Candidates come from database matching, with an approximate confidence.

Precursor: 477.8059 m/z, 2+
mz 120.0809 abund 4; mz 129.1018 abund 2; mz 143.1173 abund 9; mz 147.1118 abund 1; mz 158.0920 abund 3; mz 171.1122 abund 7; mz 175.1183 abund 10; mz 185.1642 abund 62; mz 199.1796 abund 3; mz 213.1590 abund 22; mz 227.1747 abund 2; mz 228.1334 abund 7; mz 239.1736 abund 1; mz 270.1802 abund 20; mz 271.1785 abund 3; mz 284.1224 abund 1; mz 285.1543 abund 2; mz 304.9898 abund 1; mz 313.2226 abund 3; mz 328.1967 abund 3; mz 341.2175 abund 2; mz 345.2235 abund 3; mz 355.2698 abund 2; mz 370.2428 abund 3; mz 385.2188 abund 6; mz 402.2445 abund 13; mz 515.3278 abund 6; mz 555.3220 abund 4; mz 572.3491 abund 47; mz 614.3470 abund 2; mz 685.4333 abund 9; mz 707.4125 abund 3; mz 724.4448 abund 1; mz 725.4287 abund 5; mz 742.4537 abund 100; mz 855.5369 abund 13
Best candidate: VLGLGLGGLR, probability 0.99
Molecular formula: C43H79N13O11; Share of listed intensity explained: 92%; Bond coverage: 8 of 9; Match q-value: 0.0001; From protein: Tudor-interacting repair regulator protein (Nudt16l1, Q8VHN8); Protein positions: 81-90; Precursor neutral mass: 953.597 Da; Residues the ladder does not order: G8-L9
Peak identities:
175.12,y1
345.22,y3
402.24,y4
515.33,y5
572.35,y6
685.43,y7
742.45,y8
855.54,y9
213.16,b2
270.18,b3
158.09,y1-NH3
271.18,y2-NH3
328.20,y3-NH3
385.22,y4-NH3
555.32,y6-NH3
725.43,y8-NH3
185.16,a2
143.12,LG-CO internal
171.11,LG internal
228.13,GLG internal
285.15,GLGG internal
341.22,LGLG internal

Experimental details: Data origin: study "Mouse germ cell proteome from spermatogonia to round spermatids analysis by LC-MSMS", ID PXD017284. The origin of the sample is Mus musculus. Lysis in urea/thiourea/SDS buffer, DTT reduction, IAM alkylation, trypsin digestion; high-pH reversed-phase fractionation into five fractions; Ultimate 3000 nanoLC with Q Exactive HF data-dependent MS/MS. Sample conditions: material: male germ cells; fraction: fraction 5. The digest was prepared with trypsin. Data were collected with HCD fragmentation on Q Exactive HF.